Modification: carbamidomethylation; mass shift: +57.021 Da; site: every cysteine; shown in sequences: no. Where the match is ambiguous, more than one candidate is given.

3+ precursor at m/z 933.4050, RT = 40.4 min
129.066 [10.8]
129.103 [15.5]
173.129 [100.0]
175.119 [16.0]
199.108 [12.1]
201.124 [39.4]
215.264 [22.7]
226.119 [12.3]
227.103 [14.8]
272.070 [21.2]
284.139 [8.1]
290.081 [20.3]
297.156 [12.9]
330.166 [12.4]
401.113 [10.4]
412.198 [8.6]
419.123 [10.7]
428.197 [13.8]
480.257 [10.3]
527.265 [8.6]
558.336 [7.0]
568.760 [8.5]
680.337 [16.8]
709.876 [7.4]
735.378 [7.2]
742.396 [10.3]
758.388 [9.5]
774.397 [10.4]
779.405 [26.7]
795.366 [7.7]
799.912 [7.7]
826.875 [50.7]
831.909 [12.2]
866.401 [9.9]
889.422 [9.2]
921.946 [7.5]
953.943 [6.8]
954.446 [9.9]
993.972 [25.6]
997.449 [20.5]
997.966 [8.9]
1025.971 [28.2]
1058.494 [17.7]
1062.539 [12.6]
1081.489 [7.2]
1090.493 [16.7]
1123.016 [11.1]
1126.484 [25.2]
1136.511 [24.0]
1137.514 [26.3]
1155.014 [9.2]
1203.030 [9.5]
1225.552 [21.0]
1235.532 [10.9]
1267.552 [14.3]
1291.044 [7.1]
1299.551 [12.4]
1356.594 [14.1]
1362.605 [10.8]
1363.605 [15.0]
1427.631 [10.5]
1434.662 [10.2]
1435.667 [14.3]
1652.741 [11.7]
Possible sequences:
1) TVECEEGSEDDESLREM[Oxidation]VELAAQR | very strong, 99%
Monoisotopic mass: 2797.2018 Da
Backbone bonds with an ion: 12 of 23
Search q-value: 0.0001
From protein: Cleavage and polyadenylation specificity factor subunit 3 (CPSF3, Q9UKF6)
Protein positions: 652-675
Measured neutral mass: 2797.193 Da
Order not fixed by the main ion series: T1-V2, G7-S8, S13-E19, L20-Q23
Peak assignments: 173.13 = a_2 | 175.12 = y_1 | 201.12 = b_2 | 330.17 = b_3 | 401.11 = internal ECE-18 | 419.12 = internal ECE | 558.34 = y_5 | 709.88 = y_12(2+) | 742.40 = y_13-64(2+) | 774.40 = y_13(2+) | 799.91 = y_14-64(2+) | 831.91 = y_14(2+) | 889.42 = y_15(2+) | 921.95 = y_16-64(2+) | 953.94 = y_16(2+) | 954.45 = y_16(2+) 13C | 993.97 = y_18-64(2+) | 1025.97 = y_18(2+) | 1058.49 = y_19-64(2+) | 1081.49 = y_19-18(2+) | 1090.49 = y_19(2+) | 1123.02 = y_20-64(2+) | 1155.01 = y_20(2+) | 1267.55 = y_22-64(2+) | 1291.04 = y_22-17(2+) | 1299.55 = y_22(2+)

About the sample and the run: Sample details: material: SDS-PAGE gel band of immunoprecipitate; treatment: immunoprecipitation with monoclonal antibody; extract: antibody pull-down, in-gel digest. The digesting enzyme was trypsin. Ions fragmented via HCD.